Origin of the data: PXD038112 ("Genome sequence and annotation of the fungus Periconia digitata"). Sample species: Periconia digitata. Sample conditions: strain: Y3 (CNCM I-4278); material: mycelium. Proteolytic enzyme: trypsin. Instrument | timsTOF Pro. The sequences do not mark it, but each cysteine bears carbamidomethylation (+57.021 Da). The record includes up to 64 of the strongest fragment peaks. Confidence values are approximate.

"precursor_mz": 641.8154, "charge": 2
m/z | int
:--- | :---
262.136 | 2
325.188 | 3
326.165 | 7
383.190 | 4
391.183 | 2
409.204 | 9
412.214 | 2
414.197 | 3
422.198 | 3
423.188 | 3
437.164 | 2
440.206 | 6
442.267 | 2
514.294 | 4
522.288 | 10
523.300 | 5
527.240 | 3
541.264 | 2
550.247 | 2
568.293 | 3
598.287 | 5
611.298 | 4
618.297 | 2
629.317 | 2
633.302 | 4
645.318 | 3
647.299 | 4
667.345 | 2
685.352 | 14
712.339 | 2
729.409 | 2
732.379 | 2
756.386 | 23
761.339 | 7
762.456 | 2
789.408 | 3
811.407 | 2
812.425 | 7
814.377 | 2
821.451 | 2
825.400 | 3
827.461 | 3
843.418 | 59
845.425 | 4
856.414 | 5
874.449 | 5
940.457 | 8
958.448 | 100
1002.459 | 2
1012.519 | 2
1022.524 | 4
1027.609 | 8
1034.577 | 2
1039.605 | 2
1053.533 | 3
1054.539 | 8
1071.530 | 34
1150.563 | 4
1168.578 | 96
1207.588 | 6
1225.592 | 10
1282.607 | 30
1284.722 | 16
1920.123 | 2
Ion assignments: y2 at 262.14, y3 at 409.20, y4 at 522.29, y5 at 685.35, y6 at 756.39, y7 at 843.42, y8 at 958.45, y9 at 1071.53, y10 at 1168.58, y11 at 1225.59, b4 at 325.19, b5 at 440.21, b6 at 527.24, b7 at 598.29, b8 at 761.34, y5-H2O at 667.35, y7-H2O at 825.40, y9-H2O at 1053.53, y10-H2O at 1150.56, y11-H2O at 1207.59, b5-H2O at 422.20, b9-H2O at 856.41, a5 at 412.21, prec-NH3²⁺ at 633.30, int(GPLD) at 383.19, int(DSAY) at 437.16, int(PLDSAY) at 647.30
Ranked matches:
- GGPLDSAYLFDK 99%
PTMs: none
Molecular formula: C59H87N13O19
Calculated monoisotopic mass: 1281.6241 Da
Intensity explained: 72%
Bond coverage: 10 of 11
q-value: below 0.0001
Source protein: Carbamoyl phosphate synthase arginine-specific small chain (PDIGIT_LOCUS10055, A0A9W4XM21)
Residues: 399-410
Neutral mass: 1281.616 Da
Order taken from the database: D11-K12